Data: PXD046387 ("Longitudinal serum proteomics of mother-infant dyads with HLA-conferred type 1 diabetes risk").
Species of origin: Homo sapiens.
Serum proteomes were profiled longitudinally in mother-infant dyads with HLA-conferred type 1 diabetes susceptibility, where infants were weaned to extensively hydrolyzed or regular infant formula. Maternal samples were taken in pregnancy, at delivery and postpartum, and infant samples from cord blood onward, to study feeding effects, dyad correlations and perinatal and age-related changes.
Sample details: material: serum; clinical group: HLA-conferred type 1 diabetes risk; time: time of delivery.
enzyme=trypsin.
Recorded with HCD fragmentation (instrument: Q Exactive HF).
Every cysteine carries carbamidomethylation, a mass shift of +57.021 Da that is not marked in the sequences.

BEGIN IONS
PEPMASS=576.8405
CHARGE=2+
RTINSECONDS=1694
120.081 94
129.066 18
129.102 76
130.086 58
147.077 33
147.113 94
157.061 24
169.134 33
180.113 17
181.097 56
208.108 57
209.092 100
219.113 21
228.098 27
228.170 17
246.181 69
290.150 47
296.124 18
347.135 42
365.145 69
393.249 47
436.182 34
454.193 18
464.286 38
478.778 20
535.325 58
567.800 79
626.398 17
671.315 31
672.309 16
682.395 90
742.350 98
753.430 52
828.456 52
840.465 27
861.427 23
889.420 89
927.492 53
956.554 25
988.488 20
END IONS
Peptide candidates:
  PVKSDIAPVAR | 75%
Fragment ions: 828.456 (y8), 169.134 (a2), 956.554 (y9), 478.778 (y9 2+), 626.398 (y6)